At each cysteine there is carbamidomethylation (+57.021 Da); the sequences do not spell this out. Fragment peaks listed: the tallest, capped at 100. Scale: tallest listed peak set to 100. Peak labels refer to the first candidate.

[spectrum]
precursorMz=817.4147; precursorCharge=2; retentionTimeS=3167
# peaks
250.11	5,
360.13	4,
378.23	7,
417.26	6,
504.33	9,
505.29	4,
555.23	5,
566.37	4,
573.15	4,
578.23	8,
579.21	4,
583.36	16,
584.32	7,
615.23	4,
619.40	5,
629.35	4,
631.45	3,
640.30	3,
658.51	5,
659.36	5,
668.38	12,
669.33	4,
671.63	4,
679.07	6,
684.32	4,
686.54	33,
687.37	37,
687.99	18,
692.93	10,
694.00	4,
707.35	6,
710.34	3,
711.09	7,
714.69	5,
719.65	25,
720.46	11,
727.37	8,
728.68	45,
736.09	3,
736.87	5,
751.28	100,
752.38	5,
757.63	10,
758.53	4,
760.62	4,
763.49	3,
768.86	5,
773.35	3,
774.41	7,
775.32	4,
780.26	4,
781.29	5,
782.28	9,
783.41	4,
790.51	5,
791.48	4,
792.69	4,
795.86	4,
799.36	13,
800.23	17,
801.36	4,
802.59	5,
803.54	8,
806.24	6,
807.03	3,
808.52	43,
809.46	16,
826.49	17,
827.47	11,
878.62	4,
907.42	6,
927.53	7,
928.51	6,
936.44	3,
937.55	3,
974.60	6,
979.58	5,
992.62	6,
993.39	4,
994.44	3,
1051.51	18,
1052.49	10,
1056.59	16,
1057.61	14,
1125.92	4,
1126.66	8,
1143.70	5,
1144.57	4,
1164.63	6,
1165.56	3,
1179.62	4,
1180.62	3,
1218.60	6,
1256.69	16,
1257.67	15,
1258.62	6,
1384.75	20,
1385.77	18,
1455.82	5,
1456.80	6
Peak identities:
  250.11 y2+ +AC
  378.23 y3+ +Q
  578.23 y5+ +SL
  707.35 y6+ +E
  907.42 y8+ +VT
  1051.51 y10+ +GS
  1164.63 y11+ +I
  583.36 b5+
  640.30 b6+ +G
  727.37 b7+ +S
  826.49 b8+ +V
  927.53 b9+ +T
  1056.59 b10+ +E
  1143.70 b11+ +S
  1256.69 b12+ +L
  1384.75 b13+ +Q
  692.93 b13++
  1455.82 b14+ +A
  728.68 b14++
  360.13 y3-H2O+
  566.37 b5-NH3+
  710.34 b7-NH3+
  1126.66 b11-NH3+
  808.52 parent-H2O++
  579.21 y5+ iso1
  584.32 b5+ iso1
  827.47 b8+ iso1
  1052.49 y10+ iso1
  1144.57 b11+ iso1
  1165.56 y11+ iso1
  1257.67 b12+ iso1
  1385.77 b13+ iso1
  1456.80 b14+ iso1
Best hit: KVNQIGSVTESLQAC
Probability: 85%
Also possible: KVNQIGSVTESIQAC - 15%
Formula: C67H116N20O25S; Mass error: +0.4 ppm; Explained intensity: 39%; Cleavages seen: 11 of 14; Observed mass: 1632.815 Da

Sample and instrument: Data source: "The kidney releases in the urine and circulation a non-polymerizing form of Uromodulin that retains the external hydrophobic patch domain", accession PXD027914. Organism(s): Homo sapiens. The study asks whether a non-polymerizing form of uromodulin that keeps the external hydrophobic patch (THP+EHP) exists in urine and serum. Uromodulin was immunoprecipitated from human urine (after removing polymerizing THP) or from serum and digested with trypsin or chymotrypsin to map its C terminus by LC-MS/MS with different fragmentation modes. Protease for the digest: chymotrypsin. Precursor fragmentation: CID. Low-resolution MS/MS; allow 0.5 m/z on fragment masses.